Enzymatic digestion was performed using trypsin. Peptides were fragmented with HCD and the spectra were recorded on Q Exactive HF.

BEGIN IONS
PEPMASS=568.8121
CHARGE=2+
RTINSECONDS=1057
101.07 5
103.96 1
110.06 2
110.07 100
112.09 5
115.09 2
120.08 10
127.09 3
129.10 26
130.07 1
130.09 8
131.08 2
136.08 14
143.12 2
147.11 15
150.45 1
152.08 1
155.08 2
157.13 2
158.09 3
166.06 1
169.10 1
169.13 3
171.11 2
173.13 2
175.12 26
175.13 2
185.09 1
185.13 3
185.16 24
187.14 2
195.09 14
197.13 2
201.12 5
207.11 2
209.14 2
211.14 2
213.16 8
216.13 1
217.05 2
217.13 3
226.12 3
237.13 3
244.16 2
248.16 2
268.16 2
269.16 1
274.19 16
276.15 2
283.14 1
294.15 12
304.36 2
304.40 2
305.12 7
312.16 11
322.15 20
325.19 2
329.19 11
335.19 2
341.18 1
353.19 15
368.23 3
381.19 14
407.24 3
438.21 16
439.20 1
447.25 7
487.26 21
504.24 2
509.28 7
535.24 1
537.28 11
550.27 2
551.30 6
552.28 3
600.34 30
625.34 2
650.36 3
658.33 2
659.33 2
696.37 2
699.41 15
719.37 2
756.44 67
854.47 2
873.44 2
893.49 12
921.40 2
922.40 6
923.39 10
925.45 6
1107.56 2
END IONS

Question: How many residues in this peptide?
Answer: Peptide length = 12 residues.

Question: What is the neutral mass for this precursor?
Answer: 1135.610 Da, the result of (m/z minus 1.00728) times 2.

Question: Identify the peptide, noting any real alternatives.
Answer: SGVHGVIGTPGR
Match confidence: 99%
Competing matches: n/a

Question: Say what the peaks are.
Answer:
110.07 → imm H
112.09 → imm R-NH3
127.09 → int(PG-CO)
143.12 → int(IG-CO)
155.08 → int(PG)
158.09 → y1-NH3
171.11 → int(IG)
175.12 → y1
185.16 → int(VI-CO)
195.09 → int(HG)
209.14 → int(VH-CO)
213.16 → int(VI)
216.13 → a3
226.12 → b3-H2O
237.13 → int(VH)
294.15 → int(GVH)
312.16 → y3-NH3
329.19 → y3
353.19 → a4
381.19 → b4
407.24 → int(HGVI)
438.21 → b5
447.25 → y9++
487.26 → y5
509.28 → a6
537.28 → b6
600.34 → y6
650.36 → b7
699.41 → y7
756.44 → y8
893.49 → y9

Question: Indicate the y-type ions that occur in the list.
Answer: y1, y3, y5, y6, y7, y8 and y9.

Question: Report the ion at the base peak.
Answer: You are looking at imm H at m/z 110.07, which corresponds to the immonium ion of histidine.

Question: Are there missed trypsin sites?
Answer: There are none.